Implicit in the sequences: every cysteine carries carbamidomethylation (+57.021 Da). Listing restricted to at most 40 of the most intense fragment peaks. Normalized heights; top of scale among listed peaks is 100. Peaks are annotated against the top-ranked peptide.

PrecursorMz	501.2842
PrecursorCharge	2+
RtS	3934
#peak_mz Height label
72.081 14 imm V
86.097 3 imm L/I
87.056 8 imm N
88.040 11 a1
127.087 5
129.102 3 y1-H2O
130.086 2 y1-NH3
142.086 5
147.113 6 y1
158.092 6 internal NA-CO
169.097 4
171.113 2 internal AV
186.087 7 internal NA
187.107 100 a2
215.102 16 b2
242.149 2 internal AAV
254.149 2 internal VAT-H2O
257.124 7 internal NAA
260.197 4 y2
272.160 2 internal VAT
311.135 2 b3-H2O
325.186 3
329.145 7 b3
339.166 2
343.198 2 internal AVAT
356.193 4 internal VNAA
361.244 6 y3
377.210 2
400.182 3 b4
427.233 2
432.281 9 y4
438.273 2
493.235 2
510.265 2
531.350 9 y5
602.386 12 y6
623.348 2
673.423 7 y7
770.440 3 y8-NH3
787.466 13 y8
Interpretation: DVNAAVATIK (almost certain, 99%)
PTMs: none
Formula: C43H76N12O15
Bonds covered: 8 of 9
Measured neutral mass: 1000.554 Da
Order not fixed by the main ion series: D1-V2

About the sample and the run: Experimental condition: organism: marine phytoplankton community (marine metagenome); material: seawater particulate biomass on GFF filter; setting: coastal Antarctic surface ocean, shipboard incubation. Digest: trypsin. MS/MS acquired on Orbitrap Fusion.